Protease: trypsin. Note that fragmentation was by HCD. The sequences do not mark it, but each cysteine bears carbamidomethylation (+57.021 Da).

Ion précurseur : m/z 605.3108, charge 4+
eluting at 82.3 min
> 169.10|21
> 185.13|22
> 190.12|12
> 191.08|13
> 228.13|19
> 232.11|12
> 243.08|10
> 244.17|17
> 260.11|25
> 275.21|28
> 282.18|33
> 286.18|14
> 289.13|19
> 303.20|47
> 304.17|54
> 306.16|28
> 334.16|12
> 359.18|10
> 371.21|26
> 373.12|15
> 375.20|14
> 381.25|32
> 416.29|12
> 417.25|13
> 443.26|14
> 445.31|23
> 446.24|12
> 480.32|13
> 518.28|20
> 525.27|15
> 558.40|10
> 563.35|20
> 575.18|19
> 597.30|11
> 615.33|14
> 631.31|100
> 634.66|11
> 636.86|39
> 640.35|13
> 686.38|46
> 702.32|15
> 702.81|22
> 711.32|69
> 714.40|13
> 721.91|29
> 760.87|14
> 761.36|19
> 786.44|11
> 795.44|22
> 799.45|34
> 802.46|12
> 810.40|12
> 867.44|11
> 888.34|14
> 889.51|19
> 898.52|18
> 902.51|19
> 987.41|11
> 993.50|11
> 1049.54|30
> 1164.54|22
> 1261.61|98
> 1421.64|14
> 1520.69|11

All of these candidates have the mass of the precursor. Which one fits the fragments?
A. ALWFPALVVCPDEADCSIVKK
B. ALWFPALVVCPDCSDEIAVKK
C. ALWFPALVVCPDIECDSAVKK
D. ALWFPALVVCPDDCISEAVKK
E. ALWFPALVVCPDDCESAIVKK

Choice B (ALWFPALVVCPDCSDEIAVKK). Matching the b and y ions to the spectrum gives 18 for A, 22 for B, 19 for C, 19 for D and 19 for E.

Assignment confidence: 99%
Ions assigned:
169.10 → int PA
185.13 → b2
232.11 → int VC-CO
260.11 → int VC
275.21 → y2
282.18 → int PAL
306.16 → int WF-CO
334.16 → int WF
359.18 → int VVC
371.21 → b3
373.12 → int CPD
381.25 → int PALV
445.31 → y4
480.32 → int PALVV
518.28 → b4
525.27 → y9++
558.40 → y5
575.18 → int PDCSD
615.33 → b5
631.31 → y11++
640.35 → int PALVVC
686.38 → b6
702.32 → y12-H2O++
702.81 → y12-NH3++
711.32 → y12++
760.87 → y13++
799.45 → b7
802.46 → y7
810.40 → y14++
889.51 → y8
898.52 → b8
1049.54 → y9
1164.54 → y10
1261.61 → y11
1421.64 → y12
1520.69 → y13